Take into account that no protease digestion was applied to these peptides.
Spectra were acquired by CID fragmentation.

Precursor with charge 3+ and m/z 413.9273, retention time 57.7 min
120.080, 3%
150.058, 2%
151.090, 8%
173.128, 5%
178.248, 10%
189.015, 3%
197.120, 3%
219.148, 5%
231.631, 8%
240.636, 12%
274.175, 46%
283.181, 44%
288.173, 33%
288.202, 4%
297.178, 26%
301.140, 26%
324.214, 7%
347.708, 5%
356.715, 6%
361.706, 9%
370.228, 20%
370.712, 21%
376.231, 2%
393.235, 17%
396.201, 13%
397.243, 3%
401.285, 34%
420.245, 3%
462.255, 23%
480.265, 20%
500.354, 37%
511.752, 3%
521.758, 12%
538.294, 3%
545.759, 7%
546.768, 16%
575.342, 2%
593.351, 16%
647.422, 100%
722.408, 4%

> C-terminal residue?
L/I, that is, leucine or isoleucine.

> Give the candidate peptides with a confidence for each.
RVHSIFVLRL, 99%

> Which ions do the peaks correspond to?
mz,ion
647.422,y5
500.354,y4
401.285,y3
288.173,b5-H2O(2+)
297.178,b5(2+)
462.255,b4-H2O
370.712,b6(2+)
480.265,b4
393.235,b3
593.351,b5
240.636,b4(2+)
361.706,b6-H2O(2+)
231.631,b4-H2O(2+)
324.214,y5(2+)
722.408,b6-H2O
288.202,y2
120.080,b2-NH3(2+)
197.120,b3(2+)
420.245,b7(2+)
575.342,b5-H2O

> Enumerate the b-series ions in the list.
b3, b4, b5, b6 and b7.

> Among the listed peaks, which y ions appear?
y2, y3, y4 and y5.

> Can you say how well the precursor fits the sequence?
Referenced to the computed m/z of 413.9277, the error is -0.9 ppm.

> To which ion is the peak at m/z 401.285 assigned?
The annotation at m/z 401.285 is y3, which stands for the last 3 residues (LRL), charge 1+.